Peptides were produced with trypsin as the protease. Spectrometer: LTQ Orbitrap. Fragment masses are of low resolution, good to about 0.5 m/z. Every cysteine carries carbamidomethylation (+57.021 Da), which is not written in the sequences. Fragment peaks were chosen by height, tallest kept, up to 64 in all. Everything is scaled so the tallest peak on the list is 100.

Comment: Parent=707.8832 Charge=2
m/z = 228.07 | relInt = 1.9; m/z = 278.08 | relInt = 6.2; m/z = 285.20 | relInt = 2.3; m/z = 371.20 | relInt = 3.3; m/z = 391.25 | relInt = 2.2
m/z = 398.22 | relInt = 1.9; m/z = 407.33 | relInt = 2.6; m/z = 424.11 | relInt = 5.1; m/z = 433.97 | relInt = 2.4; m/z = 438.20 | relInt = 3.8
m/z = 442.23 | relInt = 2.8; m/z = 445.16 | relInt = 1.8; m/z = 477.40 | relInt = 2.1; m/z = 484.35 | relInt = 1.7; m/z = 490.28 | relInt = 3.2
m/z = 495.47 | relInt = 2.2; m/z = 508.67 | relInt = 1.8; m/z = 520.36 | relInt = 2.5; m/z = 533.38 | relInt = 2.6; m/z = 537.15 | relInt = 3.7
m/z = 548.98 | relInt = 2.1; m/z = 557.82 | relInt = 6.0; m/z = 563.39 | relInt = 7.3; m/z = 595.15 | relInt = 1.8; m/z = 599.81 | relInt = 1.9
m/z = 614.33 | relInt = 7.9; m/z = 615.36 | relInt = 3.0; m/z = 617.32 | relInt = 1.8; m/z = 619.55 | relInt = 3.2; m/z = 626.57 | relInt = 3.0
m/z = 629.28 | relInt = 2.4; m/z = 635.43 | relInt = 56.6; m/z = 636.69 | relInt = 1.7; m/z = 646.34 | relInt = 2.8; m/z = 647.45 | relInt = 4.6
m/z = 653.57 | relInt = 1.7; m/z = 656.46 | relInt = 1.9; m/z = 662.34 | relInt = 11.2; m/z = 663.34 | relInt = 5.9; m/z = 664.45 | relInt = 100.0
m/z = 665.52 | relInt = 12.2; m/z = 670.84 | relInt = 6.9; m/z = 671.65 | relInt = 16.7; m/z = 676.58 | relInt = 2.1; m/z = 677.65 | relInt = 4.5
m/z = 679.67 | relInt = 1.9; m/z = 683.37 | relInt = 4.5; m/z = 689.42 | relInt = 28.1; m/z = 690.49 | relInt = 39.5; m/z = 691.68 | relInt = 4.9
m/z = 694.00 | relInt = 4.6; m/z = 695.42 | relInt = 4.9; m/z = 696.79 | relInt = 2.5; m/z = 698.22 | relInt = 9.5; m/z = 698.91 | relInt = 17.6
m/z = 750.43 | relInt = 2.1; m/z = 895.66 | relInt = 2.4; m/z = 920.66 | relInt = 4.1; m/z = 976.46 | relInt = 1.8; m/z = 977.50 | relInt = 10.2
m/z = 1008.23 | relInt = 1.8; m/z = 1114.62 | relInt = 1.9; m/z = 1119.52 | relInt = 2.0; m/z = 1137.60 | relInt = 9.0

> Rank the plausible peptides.
1. GSGVHGGLMVLEPR(+6.02), probability 0.99

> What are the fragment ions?
278.08 = y2; 407.33 = y3; 438.20 = b5; 477.40 = b6-18; 520.36 = y4; 557.82 = y10^2; 619.55 = y5; 647.45 = b8-18; 698.91 = parent-18^2; 750.43 = y6; 895.66 = b10; 920.66 = y8; 977.50 = y9; 1137.60 = b12

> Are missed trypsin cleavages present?
Missed sites: 0.

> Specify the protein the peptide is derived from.
Liprin-beta-1 (Ppfibp1, Q8C8U0), residues 789 to 802.

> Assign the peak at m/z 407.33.
The identity of the m/z 407.33 peak is y3: the last 3 residues (EPR), charge 1+.

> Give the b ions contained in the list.
b5, b10 and b12.